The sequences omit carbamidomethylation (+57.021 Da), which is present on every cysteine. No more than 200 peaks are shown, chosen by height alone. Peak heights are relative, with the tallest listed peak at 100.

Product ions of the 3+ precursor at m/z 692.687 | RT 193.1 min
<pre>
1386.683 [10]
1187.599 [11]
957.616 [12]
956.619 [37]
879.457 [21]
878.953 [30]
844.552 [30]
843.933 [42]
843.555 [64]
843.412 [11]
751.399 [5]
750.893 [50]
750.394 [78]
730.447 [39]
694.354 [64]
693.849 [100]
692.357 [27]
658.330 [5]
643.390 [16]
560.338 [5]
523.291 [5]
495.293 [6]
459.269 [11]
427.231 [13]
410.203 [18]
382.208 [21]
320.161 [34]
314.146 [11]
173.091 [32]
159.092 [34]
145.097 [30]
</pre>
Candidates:
* TAFAWLAQDDADKALAAAAR (0.90)
Modifications: none; Molecular formula: C92H142N26O29; Intensity explained: 42%; Bonds covered: 8 of 19; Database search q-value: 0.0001; Protein: RecBCD enzyme subunit RecC (recC, Q88DZ4); Protein positions: 1080-1099; Organism: Pseudomonas putida; Observed mass: 2075.039 Da; Residues the ladder does not order: T1-A2, A4-W5, D9-K13, A14-L15, A16-R20
Annotated peaks:
mz,ion
459.269,y5
643.390,y7
1187.599,y12
658.330,y13^2
1386.683,y14
750.394,y15^2
878.953,y17^2
173.091,b2
320.161,b3
145.097,a2
159.092,imm W
750.893,y15^2 13C
751.399,y15^2 13C2
879.457,y17^2 13C

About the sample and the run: Source species: Pseudomonas putida KT2440. Recorded for this sample: strain: PaW85 (KT2440 isogenic); material: whole cells; genotype: wild type; medium: M9 glucose + casamino acids; time: mid-log phase. The enzyme used for digestion was trypsin. Acquired on LTQ Orbitrap XL.